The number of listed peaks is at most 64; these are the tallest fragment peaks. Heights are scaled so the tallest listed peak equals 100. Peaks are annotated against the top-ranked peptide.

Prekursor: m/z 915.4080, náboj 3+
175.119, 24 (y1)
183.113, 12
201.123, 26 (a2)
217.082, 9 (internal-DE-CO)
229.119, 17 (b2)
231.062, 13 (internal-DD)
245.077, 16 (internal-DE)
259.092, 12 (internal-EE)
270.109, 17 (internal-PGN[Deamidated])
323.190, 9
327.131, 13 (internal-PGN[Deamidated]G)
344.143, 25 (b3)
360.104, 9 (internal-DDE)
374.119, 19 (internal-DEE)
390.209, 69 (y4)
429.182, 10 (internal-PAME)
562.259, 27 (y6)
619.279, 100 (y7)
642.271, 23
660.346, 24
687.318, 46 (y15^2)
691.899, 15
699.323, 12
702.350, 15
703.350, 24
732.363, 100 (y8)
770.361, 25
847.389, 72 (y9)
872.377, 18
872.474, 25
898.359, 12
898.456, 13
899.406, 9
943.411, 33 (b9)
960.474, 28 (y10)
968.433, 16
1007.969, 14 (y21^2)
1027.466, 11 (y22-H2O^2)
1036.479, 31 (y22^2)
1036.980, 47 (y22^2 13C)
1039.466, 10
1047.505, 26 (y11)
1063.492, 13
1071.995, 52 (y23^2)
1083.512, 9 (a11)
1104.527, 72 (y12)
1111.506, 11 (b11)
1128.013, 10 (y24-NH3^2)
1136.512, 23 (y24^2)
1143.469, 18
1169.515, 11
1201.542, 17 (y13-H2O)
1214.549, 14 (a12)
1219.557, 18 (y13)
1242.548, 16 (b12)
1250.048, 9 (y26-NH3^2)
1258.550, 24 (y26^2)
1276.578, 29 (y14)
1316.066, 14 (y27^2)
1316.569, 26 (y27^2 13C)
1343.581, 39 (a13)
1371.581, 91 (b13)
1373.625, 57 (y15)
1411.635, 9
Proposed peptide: LDDEEAGGRPAMEPGN[Deamidated]GSLDLGGDSAGR
Conf.: near certain
PTMs: deamidation on N16 | Elemental formula: C109H174N34O47S | Bonds covered: 22 of 27 | Taxon: Homo sapiens

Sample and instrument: Source organism: Homo sapiens. Sample conditions: clinical group: histologically normal; time: adult; material: CD4+ T cells; extract: basic reversed-phase peptide fractionation; method: basic reversed-phase fractionation, LTQ Orbitrap Elite; fraction: 11. Ion dissociation was performed by HCD.